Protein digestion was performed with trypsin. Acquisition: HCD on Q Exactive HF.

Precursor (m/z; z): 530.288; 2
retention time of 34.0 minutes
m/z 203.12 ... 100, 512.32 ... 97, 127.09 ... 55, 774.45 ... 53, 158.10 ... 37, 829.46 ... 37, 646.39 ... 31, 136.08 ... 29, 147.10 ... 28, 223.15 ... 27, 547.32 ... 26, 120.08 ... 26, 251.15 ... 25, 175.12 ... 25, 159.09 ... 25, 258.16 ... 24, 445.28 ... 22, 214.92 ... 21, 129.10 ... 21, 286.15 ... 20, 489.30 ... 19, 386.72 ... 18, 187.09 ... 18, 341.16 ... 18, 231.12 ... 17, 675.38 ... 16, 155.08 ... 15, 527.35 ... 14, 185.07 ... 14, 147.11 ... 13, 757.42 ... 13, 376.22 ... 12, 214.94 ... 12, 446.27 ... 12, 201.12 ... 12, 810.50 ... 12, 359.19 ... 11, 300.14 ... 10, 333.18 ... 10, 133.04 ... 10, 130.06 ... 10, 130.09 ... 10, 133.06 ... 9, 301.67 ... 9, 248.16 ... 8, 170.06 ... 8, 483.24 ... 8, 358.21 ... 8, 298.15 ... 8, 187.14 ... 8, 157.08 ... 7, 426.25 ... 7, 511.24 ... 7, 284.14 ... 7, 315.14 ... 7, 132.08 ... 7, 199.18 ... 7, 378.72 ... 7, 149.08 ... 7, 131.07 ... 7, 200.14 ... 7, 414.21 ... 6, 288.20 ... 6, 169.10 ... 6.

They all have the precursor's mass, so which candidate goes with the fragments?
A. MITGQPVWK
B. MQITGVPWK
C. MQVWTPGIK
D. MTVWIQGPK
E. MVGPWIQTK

E

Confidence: almost certain, 99%
Annotated peaks:
* 129.10 = y1-H2O
* 130.09 = y1-NH3
* 147.11 = y1
* 159.09 = Imm-W
* 203.12 = a2
* 231.12 = b2
* 248.16 = y2
* 341.16 = internal-GPW
* 358.21 = y3-H2O
* 359.19 = y3-NH3
* 376.22 = y3
* 386.72 = y6^2
* 489.30 = y4
* 675.38 = y5
* 829.46 = y7